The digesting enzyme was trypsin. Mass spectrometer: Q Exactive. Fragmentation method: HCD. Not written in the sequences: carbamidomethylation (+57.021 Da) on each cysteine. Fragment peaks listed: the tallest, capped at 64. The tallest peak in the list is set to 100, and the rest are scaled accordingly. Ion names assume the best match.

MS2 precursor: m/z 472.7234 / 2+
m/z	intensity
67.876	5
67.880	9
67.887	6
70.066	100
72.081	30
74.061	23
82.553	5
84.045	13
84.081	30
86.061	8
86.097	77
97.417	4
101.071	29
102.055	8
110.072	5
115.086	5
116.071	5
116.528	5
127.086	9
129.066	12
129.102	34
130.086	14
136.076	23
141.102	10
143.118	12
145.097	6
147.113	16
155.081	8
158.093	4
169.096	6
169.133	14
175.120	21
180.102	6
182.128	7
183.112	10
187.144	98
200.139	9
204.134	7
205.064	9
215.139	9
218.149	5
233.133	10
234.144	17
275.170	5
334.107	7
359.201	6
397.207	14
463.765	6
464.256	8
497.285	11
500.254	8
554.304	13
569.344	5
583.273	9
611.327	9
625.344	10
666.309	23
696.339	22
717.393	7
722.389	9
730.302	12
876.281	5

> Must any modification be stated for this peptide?
Yes, the peptide is modified: oxidation on M3.

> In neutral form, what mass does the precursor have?
Neutral mass: 943.432 Da; formula: (m/z − 1.00728) × 2.

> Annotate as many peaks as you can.
y1 (147.113), y2 (234.144), y3 (397.207), y5 (583.273), y6 (730.302), b2 (215.139), y1-H2O (129.102), y1-NH3 (130.086), y6-CH4SO (666.309), a1 (74.061), a2 (187.144), internal M[Oxidation]GE (334.107), imm E-H2O (84.045), imm K-NH3 (84.081), imm L/I (86.097), imm E (102.055), imm Y (136.076)

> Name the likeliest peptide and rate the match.
TLM[Oxidation]GEYSK
Probability: 99%

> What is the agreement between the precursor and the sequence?
Expected m/z 472.7233; deviation +0.2 ppm.

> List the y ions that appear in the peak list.
y1, y2, y3, y5 and y6.

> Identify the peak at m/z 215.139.
That's b2 at m/z 215.139, in other words the first 2 residues (TL), charge 1+.